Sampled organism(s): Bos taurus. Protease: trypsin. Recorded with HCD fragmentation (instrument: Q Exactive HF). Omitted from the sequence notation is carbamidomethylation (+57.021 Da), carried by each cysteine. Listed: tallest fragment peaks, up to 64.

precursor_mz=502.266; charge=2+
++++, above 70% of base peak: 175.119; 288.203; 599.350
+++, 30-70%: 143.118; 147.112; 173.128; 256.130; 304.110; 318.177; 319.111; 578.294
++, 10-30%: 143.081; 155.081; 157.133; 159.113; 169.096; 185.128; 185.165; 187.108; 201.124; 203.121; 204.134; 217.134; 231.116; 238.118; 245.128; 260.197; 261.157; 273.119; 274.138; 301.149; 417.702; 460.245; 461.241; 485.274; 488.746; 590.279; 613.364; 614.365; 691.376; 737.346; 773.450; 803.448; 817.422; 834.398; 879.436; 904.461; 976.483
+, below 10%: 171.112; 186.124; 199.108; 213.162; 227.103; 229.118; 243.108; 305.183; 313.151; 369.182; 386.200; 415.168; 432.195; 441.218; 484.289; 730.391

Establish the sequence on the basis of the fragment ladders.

Converting the precursor at m/z 502.266 (2+) to neutral mass gives 1002.517 Da.

y series (read from the C-terminus; start 19.018, water plus a proton):
y1 175.119: +156.101 = R
y2 288.203: +113.084 = L/I
y ion 599.350: +311.147 = a stretch that the mass alone does not identify
y ion 730.391: +131.041 = M
y ion 817.422: +87.031 = S
y ion 904.461: +87.039 = S
Remaining mass between the last y ion and MH+: 99.06 = V

b series, N-terminal residue first, counted from a proton (1.007):
b2 187.108: +186.101 = possibly S + V (order not shown)
b3 274.138: +87.030 = S

So far the sequence reads VSSM[311.147 Da]LR, with masses in place of the unread parts. L stands for leucine or isoleucine, which have the same mass.

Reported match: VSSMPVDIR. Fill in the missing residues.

PVD accounts for the 311.147 gap (calc. 311.148).
The whole peptide comes to 1002.517 Da, against 1002.517 measured.

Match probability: 0.99
Ions assigned: y1+ = 175.119 | y2+ = 288.203 | y5+ = 599.350 | y6+ = 730.391 | y7+ = 817.422 | y8+ = 904.461 | b2+ = 187.108 | b3+ = 274.138 | y3-NH3+ = 386.200 | y4-H2O+ = 484.289 | y4-NH3+ = 485.274 | b2-H2O+ = 169.096 | b3-H2O+ = 256.130 | a2+ = 159.113